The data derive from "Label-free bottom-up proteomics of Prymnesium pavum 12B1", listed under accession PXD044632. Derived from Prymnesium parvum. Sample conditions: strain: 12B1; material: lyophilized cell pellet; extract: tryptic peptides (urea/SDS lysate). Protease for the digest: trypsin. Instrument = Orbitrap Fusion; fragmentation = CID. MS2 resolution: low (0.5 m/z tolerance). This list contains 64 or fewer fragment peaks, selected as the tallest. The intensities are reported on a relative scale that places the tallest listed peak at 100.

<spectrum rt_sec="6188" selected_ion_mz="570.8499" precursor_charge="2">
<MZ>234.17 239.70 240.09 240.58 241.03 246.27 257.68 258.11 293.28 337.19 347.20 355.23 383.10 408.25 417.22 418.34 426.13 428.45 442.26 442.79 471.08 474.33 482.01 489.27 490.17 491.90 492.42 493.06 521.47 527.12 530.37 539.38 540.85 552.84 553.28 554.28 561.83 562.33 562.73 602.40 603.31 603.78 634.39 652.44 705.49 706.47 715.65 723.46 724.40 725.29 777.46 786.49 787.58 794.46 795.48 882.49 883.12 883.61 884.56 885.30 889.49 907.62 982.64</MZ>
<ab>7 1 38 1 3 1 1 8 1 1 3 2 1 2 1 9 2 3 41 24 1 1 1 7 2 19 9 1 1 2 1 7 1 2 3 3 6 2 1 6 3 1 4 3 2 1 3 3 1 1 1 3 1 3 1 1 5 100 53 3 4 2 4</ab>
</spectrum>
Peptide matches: {"ASVPALLAAISK": "firm"}
Mods: none
Molecular formula: C52H93N13O15
Theoretical neutral mass: 1139.6914 Da
Error: -5.4 ppm
Bonds covered: 8 of 11
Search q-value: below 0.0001
Measured neutral mass: 1139.685 Da
Residues whose order the peaks leave open: A1-S2, A5-L6, S11-K12
Fragment assignments: y2 at 234.17 | y3 at 347.20 | y4 at 418.34 | y5 at 489.27 | y6 at 602.40 | y8 at 786.49 | y9 at 883.61 | y9++ at 442.26 | y10 at 982.64 | y10++ at 491.90 | b3 at 258.11 | b6 at 539.38 | b7 at 652.44 | b8 at 723.46 | b9 at 794.46 | b3-H2O at 240.09 | b7-H2O at 634.39 | b8-H2O at 705.49 | b10-H2O at 889.49 | prec-H2O++ at 561.83 | y5 iso1 at 490.17 | y6 iso1 at 603.31 | b8-H2O iso1 at 706.47 | b8 iso1 at 724.40 | y8 iso1 at 787.58 | b9 iso1 at 795.48 | y9 iso1 at 884.56